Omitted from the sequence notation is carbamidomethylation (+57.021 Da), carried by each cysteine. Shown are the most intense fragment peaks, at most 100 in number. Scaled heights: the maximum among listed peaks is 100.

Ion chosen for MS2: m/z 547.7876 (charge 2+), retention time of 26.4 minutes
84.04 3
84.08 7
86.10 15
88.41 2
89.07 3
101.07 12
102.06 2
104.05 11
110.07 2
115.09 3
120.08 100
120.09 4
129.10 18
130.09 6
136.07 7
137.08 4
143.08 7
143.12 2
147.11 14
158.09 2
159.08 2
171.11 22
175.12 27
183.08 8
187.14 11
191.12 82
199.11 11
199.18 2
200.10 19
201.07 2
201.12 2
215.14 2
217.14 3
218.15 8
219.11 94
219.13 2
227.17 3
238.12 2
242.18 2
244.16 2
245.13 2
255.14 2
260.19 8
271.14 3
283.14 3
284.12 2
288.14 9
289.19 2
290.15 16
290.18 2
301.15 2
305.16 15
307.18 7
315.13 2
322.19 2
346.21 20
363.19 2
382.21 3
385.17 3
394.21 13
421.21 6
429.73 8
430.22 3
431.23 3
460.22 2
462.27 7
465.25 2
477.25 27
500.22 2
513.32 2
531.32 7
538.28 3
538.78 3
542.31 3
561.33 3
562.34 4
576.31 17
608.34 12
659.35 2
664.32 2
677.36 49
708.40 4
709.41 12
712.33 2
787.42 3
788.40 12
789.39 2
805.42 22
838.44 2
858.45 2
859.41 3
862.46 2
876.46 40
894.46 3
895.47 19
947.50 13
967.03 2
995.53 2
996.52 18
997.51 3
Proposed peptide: FAAQTVMGAAK (99%)
Modifications: none | Theoretical neutral mass: 1093.5590 Da | Share of listed intensity explained: 68% | Source protein: Pyrroline-5-carboxylate reductase (PSYICH_LOCUS9884, A0A9P0GHM4) | Location: 237-247 | Taxon: Psylliodes chrysocephalus | Order not fixed by the main ion series: none
What each peak is: imm(F) = 120.08 | b2 = 219.11 | a2 = 191.12 | y7 = 677.36 | y9 = 876.46 | y5 = 477.25 | y8 = 805.42 | y4 = 346.21 | AQ internal = 200.10 | y1-H2O = 129.10 | y6 = 576.31 | b3 = 290.15 | y1 = 147.11 | y10 = 947.50 | y8-H2O^2 = 394.21 | imm(Q) = 101.07 | y8-NH3 = 788.40 | imm(M) = 104.05 | VMG internal = 288.14 | y2 = 218.15 | y9-H2O^2 = 429.73 | AA internal = 143.08 | imm(K-NH3) = 84.08 | y1-NH3 = 130.09 | prec-H2O^2 = 538.78 | AQT-H2O internal = 283.14 | AAQ internal = 271.14 | AA-CO internal = 115.09 | imm(Q-NH3) = 84.04 | y9-NH3^2 = 430.22 | y8-H2O = 787.42 | b9-H2O = 859.41 | y2-NH3 = 201.12 | y3 = 289.19 | y5-NH3 = 460.22 | y10-H2O^2 = 465.25 | AQT internal = 301.15 | y9-H2O = 858.45

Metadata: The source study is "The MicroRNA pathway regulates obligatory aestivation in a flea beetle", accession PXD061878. Taxon: Psylliodes chrysocephalus. The study asks whether the microRNA pathway regulates obligatory summer dormancy (aestivation) in the cabbage stem flea beetle. Female adults fed dsRNA against Dicer-1 and Drosha, or control dsRNA against GFP, were sampled before aestivation (5 days) and during aestivation (15 days), with controls also at 30 days. Whole-body proteomes were compared by label-free quantification. Sample details: material: whole body, adult females (pool of 4). Digestion protease: trypsin. These are HCD spectra acquired on Q Exactive.